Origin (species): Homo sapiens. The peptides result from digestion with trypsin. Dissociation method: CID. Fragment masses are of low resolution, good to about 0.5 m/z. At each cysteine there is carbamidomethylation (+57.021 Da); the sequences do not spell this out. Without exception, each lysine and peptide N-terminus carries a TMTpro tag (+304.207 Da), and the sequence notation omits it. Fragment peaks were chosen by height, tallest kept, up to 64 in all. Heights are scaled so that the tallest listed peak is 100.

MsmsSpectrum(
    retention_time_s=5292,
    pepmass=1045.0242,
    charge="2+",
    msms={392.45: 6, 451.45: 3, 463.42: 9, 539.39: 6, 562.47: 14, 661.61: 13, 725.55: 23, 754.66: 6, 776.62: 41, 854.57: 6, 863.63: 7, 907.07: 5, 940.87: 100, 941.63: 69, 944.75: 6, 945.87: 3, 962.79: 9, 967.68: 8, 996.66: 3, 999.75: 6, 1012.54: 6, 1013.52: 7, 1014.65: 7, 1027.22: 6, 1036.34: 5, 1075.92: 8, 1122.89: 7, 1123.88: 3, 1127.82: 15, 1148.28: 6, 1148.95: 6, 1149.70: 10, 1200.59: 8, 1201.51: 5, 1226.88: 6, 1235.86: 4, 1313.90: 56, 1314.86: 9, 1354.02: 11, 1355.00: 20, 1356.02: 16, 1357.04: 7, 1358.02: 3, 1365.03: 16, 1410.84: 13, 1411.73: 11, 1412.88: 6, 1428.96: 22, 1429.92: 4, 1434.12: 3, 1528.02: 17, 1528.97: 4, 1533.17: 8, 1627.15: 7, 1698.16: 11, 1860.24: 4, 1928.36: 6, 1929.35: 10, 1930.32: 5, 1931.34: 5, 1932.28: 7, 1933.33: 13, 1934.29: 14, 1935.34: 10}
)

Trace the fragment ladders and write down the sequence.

Precursor record: m/z 1045.0242 | charge 2+ | neutral mass 2088.034 Da.

y ions: C-terminus first, starting mass water plus a proton (19.018):
y ion 539.39: +520.37 = residues not identified by this step
y ion 725.55: +186.16 = maybe W, or A + D, or E + G, or S + V; order not shown
y ion 854.57: +129.02 = E
y ion 967.68: +113.11 = L/I
y ion 1127.82: +160.14 = C(+57.02)
y ion 1226.88: +99.06 = V
y ion 1313.90: +87.02 = S
y ion 1428.96: +115.06 = D
y ion 1528.02: +99.06 = V
y ion 1627.15: +99.13 = V
y ion 1698.16: +71.01 = A
Gap between the last y ion and the whole peptide (MH+): 390.88 = S with the terminal +304.21

b ions: N-terminus first, starting mass one proton (1.007):
b1 392.45: +391.44 = S with the terminal +304.21
b2 463.42: +70.97 = A
b3 562.47: +99.05 = V
b4 661.61: +99.14 = V
b5 776.62: +115.01 = D
b6 863.63: +87.01 = S
b7 962.79: +99.16 = V
b8 1122.89: +160.10 = C(+57.02)
b9 1235.86: +112.97 = L/I
b10 1365.03: +129.17 = E

So far the sequence reads SAVVDSVCLE[186.16 Da][520.37 Da], with masses in place of the unread parts. Mass does not tell L from I, so L stands for either.

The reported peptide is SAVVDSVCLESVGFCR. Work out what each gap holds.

- SV: calculated 186.100, observed 186.16
- GFC[Carbamidomethyl]R: calculated 520.222, observed 520.37
Total: 2088.030 Da calculated, 2088.034 Da from the precursor.

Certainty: confident
Ion assignments: {"y4": 539.39, "y6": 725.55, "y7": 854.57, "y8": 967.68, "y9": 1127.82, "y10": 1226.88, "y11": 1313.90, "y12": 1428.96, "y13": 1528.02, "y14": 1627.15, "y15": 1698.16, "b1": 392.45, "b2": 463.42, "b3": 562.47, "b4": 661.61, "b5": 776.62, "b6": 863.63, "b7": 962.79, "b8": 1122.89, "b9": 1235.86, "b10": 1365.03, "y12-H2O": 1410.84, "b7-H2O": 944.75, "b11-H2O": 1434.12, "b12-H2O": 1533.17, "parent-H2O++": 1036.34, "b7-H2O M+1": 945.87, "b8 M+1": 1123.88, "y11 M+1": 1314.86, "y12-H2O M+1": 1411.73, "y12 M+1": 1429.92, "y13 M+1": 1528.97}